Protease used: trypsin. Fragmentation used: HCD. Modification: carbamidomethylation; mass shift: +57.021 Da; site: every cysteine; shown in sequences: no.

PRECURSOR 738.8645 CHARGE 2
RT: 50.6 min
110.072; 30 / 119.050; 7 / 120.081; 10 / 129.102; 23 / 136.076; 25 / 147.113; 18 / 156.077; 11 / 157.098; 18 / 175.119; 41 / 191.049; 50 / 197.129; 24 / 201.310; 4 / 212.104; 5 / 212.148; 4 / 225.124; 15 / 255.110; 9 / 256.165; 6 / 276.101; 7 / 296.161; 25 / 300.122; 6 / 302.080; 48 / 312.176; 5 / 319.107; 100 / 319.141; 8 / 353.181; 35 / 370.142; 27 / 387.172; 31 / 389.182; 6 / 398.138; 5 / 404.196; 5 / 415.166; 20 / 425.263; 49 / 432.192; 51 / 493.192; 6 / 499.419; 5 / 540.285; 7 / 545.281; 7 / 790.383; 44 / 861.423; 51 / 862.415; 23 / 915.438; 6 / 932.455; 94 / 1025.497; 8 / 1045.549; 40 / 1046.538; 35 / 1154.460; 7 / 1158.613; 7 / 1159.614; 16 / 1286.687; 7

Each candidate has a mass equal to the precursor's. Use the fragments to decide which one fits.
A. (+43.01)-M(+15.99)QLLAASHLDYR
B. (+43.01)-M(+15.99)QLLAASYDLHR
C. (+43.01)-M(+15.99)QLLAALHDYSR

B, i.e. (+43.01)-M(+15.99)QLLAASYDLHR. Number of matched b and y ions: 11 for A, 13 for B and 11 for C.

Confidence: near certain, 99%
Explained peaks: 175.12: y1, 312.18: y2, 425.26: y3, 540.29: y4, 790.38: y6, 861.42: y7, 932.46: y8, 1045.55: y9, 1286.69: y11, 191.05: b1, 319.11: b2, 432.19: b3, 545.28: b4, 915.44: y8-NH3, 255.11: b2-CH4SO, 302.08: b2-NH3, 415.17: b3-NH3, 404.20: a3, 256.17: int(LAA), 110.07: immonium H, 136.08: immonium Y